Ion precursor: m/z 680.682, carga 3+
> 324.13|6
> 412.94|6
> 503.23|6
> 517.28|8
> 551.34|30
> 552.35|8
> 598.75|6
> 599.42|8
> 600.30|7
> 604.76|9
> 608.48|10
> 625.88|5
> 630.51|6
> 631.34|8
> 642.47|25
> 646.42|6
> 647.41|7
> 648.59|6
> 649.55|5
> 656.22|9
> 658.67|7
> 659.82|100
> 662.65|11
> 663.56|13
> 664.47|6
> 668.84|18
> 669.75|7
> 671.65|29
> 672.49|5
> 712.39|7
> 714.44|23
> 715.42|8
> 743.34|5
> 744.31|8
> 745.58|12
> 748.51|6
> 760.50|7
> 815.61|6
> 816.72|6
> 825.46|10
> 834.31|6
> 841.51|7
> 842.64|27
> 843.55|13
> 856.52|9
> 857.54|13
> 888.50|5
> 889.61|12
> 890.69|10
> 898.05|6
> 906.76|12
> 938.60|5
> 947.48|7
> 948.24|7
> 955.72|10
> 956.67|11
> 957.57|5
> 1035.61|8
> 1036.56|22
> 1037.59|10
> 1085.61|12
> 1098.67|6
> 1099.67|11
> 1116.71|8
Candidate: DIKNQIEDELQYPGHIK (99%)
Theoretical neutral mass: 2039.0324 Da | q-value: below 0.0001 | From protein: Ribonuclease Y (rny, A6QGI5) | Residues: 489-505 | Organism: Staphylococcus aureus | Residues the ladder does not order: K3-Q5, I6-E7, L10-Q11, P13-K17
Fragment ions:
551.34  y5
714.44  y6
955.72  y8
906.76  y15²⁺
642.47  y16³⁺
599.42  b5
841.51  b7
956.67  b8
1085.61  b9
745.58  b12²⁺
825.46  y7-NH3
842.64  y7 or y14²⁺
552.35  y5 13C
715.42  y6 13C
957.57  b8 13C

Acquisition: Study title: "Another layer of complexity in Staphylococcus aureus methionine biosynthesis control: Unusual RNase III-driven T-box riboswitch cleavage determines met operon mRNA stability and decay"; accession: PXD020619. Organism(s): Staphylococcus aureus subsp. aureus str. Newman. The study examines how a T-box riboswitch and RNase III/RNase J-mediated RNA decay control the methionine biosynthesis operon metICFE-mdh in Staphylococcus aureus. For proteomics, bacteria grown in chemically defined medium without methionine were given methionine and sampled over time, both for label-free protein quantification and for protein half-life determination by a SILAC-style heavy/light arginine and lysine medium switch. Experimental condition: strain: Newman; material: cells; medium: chemically defined medium without methionine; treatment: methionine addition after methionine deprivation; dose: 10 mM methionine; time: 60 min after methionine addition; method: Orbitrap Elite, label-free. enzyme=trypsin. Peptide fragmentation: CID. Fragment m/z values are accurate only to about 0.5.